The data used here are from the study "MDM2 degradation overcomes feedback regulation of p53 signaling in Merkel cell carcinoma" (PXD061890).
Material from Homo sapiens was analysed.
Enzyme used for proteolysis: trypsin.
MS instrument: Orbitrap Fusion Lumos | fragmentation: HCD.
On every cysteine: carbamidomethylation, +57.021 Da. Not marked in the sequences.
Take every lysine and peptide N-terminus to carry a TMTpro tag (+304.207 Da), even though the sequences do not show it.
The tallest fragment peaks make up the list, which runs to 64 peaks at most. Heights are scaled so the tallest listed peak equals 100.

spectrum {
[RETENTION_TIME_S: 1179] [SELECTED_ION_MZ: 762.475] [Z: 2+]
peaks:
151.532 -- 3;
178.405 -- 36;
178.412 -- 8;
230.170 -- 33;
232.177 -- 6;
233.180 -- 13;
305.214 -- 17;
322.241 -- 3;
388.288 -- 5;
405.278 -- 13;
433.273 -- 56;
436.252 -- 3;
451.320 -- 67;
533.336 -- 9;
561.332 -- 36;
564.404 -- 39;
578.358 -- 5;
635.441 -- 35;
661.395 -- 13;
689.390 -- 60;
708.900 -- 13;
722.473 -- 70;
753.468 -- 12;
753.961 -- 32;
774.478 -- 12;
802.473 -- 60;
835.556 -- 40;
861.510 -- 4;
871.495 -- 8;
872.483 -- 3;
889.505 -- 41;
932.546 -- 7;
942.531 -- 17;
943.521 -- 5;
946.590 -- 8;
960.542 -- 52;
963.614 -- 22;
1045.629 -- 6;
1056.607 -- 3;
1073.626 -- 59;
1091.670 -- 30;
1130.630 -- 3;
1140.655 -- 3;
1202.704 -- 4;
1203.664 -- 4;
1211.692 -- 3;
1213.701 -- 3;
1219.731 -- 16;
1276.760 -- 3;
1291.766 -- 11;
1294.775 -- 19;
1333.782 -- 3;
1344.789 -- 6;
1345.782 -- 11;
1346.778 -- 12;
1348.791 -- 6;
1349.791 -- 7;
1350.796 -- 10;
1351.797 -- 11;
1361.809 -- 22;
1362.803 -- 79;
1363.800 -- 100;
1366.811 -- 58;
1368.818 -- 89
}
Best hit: QQQLSALK 99%
Modified residues: only the fixed ones | Elemental formula: C55[13C]14H120N14[15N]4O19 | Backbone bonds with an ion: 7 of 7 | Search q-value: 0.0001 | Taxon: Homo sapiens
Peak annotations:
451.32,y1
564.40,y2
635.44,y3
722.47,y4
835.56,y5
963.61,y6
1091.67,y7
433.27,b1
561.33,b2
689.39,b3
802.47,b4
889.51,b5
960.54,b6
1073.63,b7
946.59,y6-NH3
871.50,b5-H2O
872.48,b5-NH3
942.53,b6-H2O
943.52,b6-NH3
1056.61,b7-NH3
405.28,a1
533.34,a2
661.40,a3
774.48,a4
861.51,a5
932.55,a6
1045.63,a7
753.47,precursor-H2O++
753.96,precursor-NH3++
305.21,tag ion